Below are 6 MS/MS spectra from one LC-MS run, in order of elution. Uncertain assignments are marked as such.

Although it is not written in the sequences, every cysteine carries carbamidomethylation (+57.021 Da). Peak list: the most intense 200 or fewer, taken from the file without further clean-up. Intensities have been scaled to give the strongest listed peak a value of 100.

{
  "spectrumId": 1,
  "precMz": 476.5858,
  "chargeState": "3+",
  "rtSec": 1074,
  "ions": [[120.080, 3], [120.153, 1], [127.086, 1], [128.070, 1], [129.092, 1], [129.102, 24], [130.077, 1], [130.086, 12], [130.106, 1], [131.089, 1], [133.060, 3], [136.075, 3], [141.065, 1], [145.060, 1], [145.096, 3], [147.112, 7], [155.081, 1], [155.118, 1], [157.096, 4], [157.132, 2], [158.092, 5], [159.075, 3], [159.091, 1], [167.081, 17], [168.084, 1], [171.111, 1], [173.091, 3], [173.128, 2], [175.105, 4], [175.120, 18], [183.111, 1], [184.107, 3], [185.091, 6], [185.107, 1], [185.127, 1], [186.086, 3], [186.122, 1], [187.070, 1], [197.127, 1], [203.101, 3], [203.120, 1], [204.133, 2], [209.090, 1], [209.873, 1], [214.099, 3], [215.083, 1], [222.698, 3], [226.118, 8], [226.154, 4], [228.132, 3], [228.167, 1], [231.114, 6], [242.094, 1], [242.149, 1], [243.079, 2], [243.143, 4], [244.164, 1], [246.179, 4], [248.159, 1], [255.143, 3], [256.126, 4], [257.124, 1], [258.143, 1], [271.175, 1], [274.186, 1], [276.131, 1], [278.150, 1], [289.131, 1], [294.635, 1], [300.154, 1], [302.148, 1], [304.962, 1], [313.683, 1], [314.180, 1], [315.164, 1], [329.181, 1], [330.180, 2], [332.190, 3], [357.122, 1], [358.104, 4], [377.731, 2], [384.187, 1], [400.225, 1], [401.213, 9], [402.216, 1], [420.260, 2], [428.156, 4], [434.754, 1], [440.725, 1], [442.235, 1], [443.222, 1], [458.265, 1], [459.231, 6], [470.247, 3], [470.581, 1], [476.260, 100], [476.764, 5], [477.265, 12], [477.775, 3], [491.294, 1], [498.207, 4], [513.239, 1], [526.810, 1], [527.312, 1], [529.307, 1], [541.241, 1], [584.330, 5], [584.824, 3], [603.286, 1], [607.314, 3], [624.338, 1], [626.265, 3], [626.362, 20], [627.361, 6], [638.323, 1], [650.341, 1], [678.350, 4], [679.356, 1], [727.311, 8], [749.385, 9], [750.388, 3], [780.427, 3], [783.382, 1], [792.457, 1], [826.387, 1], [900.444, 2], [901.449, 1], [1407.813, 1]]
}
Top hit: QMDALNKPKPER via the M+1 peak - near certain
Modifications: none | Theoretical neutral mass: 1425.7398 Da | Matched intensity: 20% | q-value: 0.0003 | Measured neutral mass: 1426.736 Da (M+1 peak)
What each peak is: 175.120: y1 +R | 401.213: y3 +PE | 529.307: y4 +K | 626.362: y5 +P | 313.683: y5^2 | 377.731: y6^2 +K | 434.754: y7^2 +N | 491.294: y8^2 +L | 526.810: y9^2 +A | 584.330: y10^2 +D | 158.092: y1-17 | 384.187: y3-17 | 242.094: b2-18 | 243.079: b2-17 | 357.122: b3-18 | 358.104: b3-17 | 428.156: b4-18 | 541.241: b5-18 | 783.382: b7-18 | 440.725: b8-18^2 | 470.247: precursor-18^3 | 300.154: int. DAL | 402.216: y3 13C | 470.581: precursor-18^3 13C | 527.312: y9^2 13C | 627.361: y5 13C

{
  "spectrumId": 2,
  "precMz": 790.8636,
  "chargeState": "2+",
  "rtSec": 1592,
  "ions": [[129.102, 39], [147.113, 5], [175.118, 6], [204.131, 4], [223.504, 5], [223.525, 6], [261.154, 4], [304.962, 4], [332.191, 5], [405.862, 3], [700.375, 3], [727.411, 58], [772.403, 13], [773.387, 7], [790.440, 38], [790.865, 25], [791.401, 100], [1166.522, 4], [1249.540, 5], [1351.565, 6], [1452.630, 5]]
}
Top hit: KTGQAAGFSYTDANK + a sodium ion in place of a proton (+21.982 Da) (site open) - toss-up
Measured neutral mass: 1579.713 Da
What each peak is: 147.113: y1 +K | 261.154: y2 +N | 332.191: y3 +A | 1452.630: y14 | 1249.540: b12 | 129.102: y1-18 | 790.865: precursor^2

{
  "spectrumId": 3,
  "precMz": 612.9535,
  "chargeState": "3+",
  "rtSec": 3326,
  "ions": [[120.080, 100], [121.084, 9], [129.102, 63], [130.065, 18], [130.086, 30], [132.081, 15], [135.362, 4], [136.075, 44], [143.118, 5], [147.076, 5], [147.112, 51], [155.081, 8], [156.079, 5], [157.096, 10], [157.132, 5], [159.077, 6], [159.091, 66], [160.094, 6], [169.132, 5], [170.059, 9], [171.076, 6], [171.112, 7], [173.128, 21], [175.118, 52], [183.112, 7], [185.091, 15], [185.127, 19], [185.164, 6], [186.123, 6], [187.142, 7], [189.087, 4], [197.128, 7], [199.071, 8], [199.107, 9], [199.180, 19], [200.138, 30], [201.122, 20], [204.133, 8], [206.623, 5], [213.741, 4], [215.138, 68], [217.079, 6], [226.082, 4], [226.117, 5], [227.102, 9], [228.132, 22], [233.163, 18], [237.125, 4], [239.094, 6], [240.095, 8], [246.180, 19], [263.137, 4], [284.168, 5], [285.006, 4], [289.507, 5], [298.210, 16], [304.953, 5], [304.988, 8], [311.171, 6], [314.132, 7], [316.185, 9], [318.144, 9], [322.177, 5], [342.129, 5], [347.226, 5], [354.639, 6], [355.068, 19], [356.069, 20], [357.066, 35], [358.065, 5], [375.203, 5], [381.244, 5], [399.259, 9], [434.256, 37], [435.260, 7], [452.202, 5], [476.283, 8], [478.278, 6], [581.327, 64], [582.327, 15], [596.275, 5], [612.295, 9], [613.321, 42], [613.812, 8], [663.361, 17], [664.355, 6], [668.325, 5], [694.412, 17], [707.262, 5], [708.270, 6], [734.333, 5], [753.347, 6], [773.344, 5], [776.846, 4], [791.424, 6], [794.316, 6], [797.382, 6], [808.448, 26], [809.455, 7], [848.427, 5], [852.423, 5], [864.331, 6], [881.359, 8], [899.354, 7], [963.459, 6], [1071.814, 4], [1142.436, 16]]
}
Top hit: WGAHGTDSSENIFSTVK via the M+1 peak - near certain
Modifications: none | Theoretical neutral mass: 1834.8486 Da | Matched intensity: 39% | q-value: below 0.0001 | Measured neutral mass: 1835.839 Da (M+1 peak)
What each peak is: 147.112: y1 +K | 246.180: y2 +V | 347.226: y3 +T | 434.256: y4 +S | 581.327: y5 +F | 694.412: y6 +I | 808.448: y7 +N | 452.202: b4 | 899.354: b9 | 1142.436: b11 +EN | 129.102: y1-18 | 130.086: y1-17 | 791.424: y7-17 | 794.316: b8-18 | 881.359: b9-18 | 120.080: imm F | 159.091: imm W | 121.084: imm F 13C | 160.094: imm W 13C | 435.260: y4 13C | 582.327: y5 13C | 809.455: y7 13C

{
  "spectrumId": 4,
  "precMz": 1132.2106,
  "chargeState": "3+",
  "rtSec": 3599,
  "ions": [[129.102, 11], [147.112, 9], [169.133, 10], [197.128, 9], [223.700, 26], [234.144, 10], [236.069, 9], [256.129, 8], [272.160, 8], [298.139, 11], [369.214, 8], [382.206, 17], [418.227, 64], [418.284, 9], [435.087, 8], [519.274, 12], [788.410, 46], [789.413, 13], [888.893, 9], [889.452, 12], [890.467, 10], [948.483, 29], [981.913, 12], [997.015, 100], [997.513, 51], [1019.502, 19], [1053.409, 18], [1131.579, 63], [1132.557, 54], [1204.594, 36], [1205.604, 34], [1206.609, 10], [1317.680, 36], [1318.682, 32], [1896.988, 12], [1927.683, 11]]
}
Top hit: EQFMENHHPGNSATPVANIISVETPTTAPSSK via the M+3 peak - very likely
Modifications: none | Theoretical neutral mass: 3390.6150 Da | Matched intensity: 49% | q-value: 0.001 | Measured neutral mass: 3393.610 Da (M+3 peak)
What each peak is: 147.112: y1 +K | 234.144: y2 +S | 418.227: y4 +PS | 788.410: y8 | 889.452: y9 +T | 1204.594: y12 +SVE | 1317.680: y13 +I | 1053.409: b8 | 888.893: b16^2 | 129.102: y1-18 | 948.483: y19-17^2 | 169.133: int. PV-28 | 197.128: int. PV | 256.129: int. APS | 382.206: int. PVAN | 789.413: y8 13C | 1205.604: y12 13C | 1206.609: y12 13C2 | 1318.682: y13 13C

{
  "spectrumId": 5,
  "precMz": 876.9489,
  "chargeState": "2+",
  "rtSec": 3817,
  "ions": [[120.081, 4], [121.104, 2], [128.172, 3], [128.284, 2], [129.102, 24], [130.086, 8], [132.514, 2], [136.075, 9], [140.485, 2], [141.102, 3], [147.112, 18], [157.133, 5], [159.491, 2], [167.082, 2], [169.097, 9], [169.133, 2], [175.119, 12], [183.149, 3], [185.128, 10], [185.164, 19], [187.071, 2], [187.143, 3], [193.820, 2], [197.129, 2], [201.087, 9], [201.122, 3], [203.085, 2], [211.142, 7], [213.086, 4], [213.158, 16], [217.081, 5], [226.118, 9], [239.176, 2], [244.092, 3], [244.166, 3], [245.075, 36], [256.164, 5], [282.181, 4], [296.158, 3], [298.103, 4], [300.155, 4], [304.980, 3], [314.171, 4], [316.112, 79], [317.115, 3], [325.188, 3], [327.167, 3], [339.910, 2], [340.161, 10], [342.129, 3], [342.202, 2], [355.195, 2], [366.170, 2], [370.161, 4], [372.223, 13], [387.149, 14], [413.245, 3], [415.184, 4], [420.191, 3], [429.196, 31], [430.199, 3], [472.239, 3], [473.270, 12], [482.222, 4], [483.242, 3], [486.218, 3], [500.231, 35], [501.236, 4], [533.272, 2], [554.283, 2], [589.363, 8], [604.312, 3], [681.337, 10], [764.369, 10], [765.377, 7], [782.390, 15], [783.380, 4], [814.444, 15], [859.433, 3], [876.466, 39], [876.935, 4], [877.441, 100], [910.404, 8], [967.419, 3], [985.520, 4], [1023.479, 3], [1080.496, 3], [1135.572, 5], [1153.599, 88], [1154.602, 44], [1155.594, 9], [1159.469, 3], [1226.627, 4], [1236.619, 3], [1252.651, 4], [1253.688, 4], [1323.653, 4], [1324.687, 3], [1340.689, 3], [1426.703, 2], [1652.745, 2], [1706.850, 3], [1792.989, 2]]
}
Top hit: DEALAVPAGNPLMTPQK via the M+1 peak - near certain
Modifications: none | Theoretical neutral mass: 1750.8924 Da | Matched intensity: 55% | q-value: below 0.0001 | Measured neutral mass: 1751.883 Da (M+1 peak)
What each peak is: 147.112: y1 +K | 372.223: y3 +PQ | 473.270: y4 +T | 604.312: y5 +M | 814.444: y7 +PL | 1153.599: y11 | 245.075: b2 +DE | 316.112: b3 +A | 429.196: b4 +L | 500.231: b5 +A | 129.102: y1-18 | 130.086: y1-17 | 355.195: y3-17 | 298.103: b3-18 | 482.222: b5-18 | 217.081: a2 | 472.239: a5 | 141.102: int. PA-28 | 157.133: int. AL-28 | 169.097: int. PA | 169.133: int. VP-28 | 183.149: int. PL-28 | 185.128: int. AL | 197.129: int. VP | 201.087: int. EA | 211.142: int. PL | 226.118: int. PQ | 256.164: int. ALA | 296.158: int. EAL-18 | 314.171: int. EAL | 325.188: int. NPL | 327.167: int. TPQ | 340.161: int. PAGN | 317.115: b3 13C | 430.199: b4 13C | 501.236: b5 13C | 1154.602: y11 13C

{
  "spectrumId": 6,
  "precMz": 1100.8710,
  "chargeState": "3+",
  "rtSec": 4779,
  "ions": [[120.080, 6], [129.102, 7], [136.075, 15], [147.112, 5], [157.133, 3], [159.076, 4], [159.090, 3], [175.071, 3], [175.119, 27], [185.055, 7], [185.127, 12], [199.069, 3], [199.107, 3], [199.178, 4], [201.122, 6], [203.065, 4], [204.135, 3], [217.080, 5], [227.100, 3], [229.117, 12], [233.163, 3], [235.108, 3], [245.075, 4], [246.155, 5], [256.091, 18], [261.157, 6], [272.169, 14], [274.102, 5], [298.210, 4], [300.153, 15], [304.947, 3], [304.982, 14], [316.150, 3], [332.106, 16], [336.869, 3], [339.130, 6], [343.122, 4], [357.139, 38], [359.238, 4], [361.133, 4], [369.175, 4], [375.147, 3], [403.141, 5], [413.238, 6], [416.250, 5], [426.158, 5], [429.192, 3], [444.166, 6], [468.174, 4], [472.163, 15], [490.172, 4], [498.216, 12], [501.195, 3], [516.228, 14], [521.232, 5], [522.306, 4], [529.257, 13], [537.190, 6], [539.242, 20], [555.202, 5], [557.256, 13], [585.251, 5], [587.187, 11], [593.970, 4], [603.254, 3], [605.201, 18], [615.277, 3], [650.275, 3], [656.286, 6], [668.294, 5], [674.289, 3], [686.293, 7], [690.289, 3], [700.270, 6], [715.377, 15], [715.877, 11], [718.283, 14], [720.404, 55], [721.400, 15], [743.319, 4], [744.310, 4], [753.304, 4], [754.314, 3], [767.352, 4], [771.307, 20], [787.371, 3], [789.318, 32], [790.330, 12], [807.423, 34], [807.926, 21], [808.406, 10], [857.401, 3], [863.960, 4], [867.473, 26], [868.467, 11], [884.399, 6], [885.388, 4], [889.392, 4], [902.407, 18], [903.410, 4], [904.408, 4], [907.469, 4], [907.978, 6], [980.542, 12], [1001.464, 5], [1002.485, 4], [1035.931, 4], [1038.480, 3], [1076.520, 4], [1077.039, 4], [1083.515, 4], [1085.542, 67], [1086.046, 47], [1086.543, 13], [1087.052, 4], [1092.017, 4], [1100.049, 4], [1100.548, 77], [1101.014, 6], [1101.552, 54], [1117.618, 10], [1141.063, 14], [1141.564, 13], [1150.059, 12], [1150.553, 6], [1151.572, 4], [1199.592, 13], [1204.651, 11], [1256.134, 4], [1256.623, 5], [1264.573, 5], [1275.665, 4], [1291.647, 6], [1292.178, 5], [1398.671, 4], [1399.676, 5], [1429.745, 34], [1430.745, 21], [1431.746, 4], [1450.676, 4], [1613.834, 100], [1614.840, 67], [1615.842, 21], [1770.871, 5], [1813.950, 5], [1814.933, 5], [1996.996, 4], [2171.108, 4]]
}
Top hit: DSASEDLALVEPGSDSLPSPGASHLFPTYLAR via the M+1 peak - near certain
Modifications: none | Theoretical neutral mass: 3298.5994 Da | Matched intensity: 70% | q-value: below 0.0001 | Measured neutral mass: 3299.591 Da (M+1 peak)
What each peak is: 175.119: y1 +R | 246.155: y2 +A | 359.238: y3 +L | 522.306: y4 +Y | 720.404: y6 +PT | 867.473: y7 +F | 980.542: y8 +L | 1117.618: y9 +H | 1204.651: y10 +S | 1275.665: y11 +A | 1429.745: y13 +PG | 715.377: y13^2 | 1613.834: y15 +PS | 807.423: y15^2 | 863.960: y16^2 +L | 1813.950: y17 +S | 907.469: y17^2 | 1085.542: y21^2 | 1150.059: y22^2 +E | 1199.592: y23^2 +V | 1256.134: y24^2 +L | 1291.647: y25^2 +A | 203.065: b2 +DS | 274.102: b3 +A | 361.133: b4 +S | 490.172: b5 +E | 605.201: b6 +D | 718.283: b7 +L | 789.318: b8 +A | 902.407: b9 +L | 1001.464: b10 +V | 1076.520: y21-18^2 | 1077.039: y21-17^2 | 1141.063: y22-18^2 | 185.055: b2-18 | 256.091: b3-18 | 343.122: b4-18 | 472.163: b5-18 | 587.187: b6-18 | 700.270: b7-18 | 771.307: b8-18 | 884.399: b9-18 | 175.071: a2 | 690.289: a7 | 157.133: int. LA-28 | 159.076: int. SA | 185.127: int. LA | 199.069: int. SE-18 | 199.107: int. PT | 201.122: int. SL | 217.080: int. SE | 227.100: int. EP | 229.117: int. DL | 233.163: int. LF-28 | 245.075: int. ED | 261.157: int. LF | 298.210: int. LAL | 300.153: int. DLA | 316.150: int. DSL | 332.106: int. SED | 357.139: int. PGSD | 375.147: int. SASE | 403.141: int. ASED | 413.238: int. DLAL | 429.192: int. EDLA | 444.166: int. PGSDS | 557.256: int. PGSDSL | 120.080: imm F | 136.075: imm Y | 715.877: y13^2 13C | 807.926: y15^2 13C | 903.410: b9 13C | 904.408: b9 13C2 | 907.978: y17^2 13C | 1086.046: y21^2 13C | 1086.543: y21^2 13C2 | 1087.052: y21^2 13C3 | 1141.564: y22-18^2 13C | 1150.553: y22^2 13C | 1430.745: y13 13C | 1431.746: y13 13C2 | 1614.840: y15 13C | 1615.842: y15 13C2

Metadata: The sample is from Mus musculus. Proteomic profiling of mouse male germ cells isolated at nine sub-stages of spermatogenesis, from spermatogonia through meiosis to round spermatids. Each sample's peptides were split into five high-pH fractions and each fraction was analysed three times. Digestion was done with trypsin. Fragment spectra were generated by HCD and measured on Q Exactive HF.